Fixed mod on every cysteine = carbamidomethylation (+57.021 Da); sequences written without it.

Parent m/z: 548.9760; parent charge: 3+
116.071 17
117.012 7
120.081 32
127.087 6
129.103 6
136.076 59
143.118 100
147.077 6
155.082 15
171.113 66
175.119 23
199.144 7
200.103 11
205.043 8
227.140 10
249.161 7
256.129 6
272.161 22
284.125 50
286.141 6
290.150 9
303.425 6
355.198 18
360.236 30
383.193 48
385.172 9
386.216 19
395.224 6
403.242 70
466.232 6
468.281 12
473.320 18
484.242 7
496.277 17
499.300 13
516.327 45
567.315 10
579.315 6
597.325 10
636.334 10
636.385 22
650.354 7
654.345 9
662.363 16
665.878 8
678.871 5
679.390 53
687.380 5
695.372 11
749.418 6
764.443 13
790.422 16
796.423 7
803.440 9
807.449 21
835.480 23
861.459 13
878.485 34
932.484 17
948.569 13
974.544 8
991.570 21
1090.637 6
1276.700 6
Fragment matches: y1 +R = 175.119 | y3 +GK(+43.01) = 403.242 | y4 +L = 516.327 | y5 +Y = 679.390 | y6 +Q = 807.449 | y7 +A = 878.485 | y8 +L = 991.570 | y9 +V = 1090.637 | y11 +GE = 1276.700 | y12(2+) +P = 687.380 | b2 +GI = 171.113 | b3 +T = 272.161 | b7 = 654.345 | y3-17 = 386.216 | y4-17 = 499.300 | y5-17 = 662.363 | y6-17 = 790.422 | y7-17 = 861.459 | y8-17 = 974.544 | y12-17(2+) = 678.871 | b7-18 = 636.334 | b8-18 = 749.418 | a2 = 143.118 | internal PG-28 = 127.087 | internal PG = 155.082 | internal AQ = 200.103 | internal TPG = 256.129 | internal PGE = 284.125 | internal GEV = 286.141 | internal PGEV = 383.193 | internal TPGE = 385.172 | internal PGEVL = 496.277 | internal PGEVLA = 567.315 | immonium Y = 136.076
Suggested sequence: GITPGEVLAQYLGK(+43.01)R
How sure: fairly high
Also possible: none
Modifications: carbamylation on K14
Precursor error: +4.0 ppm
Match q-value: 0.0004
Organism: Candidatus Nitrospira
Neutral mass: 1643.906 Da

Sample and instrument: The sample comes from Candidatus Nitrospira inopinata. Cells lysed in urea/thiourea, reduced with DTT, alkylated with iodoacetamide, trypsin digested, desalted on C18 ZipTips; nanoLC-MS on Q Exactive HF, Orbitrap MS 350-1550 m/z at 120,000 resolution. For digestion, trypsin was used. Spectra were acquired by HCD fragmentation; the instrument was Q Exactive HF.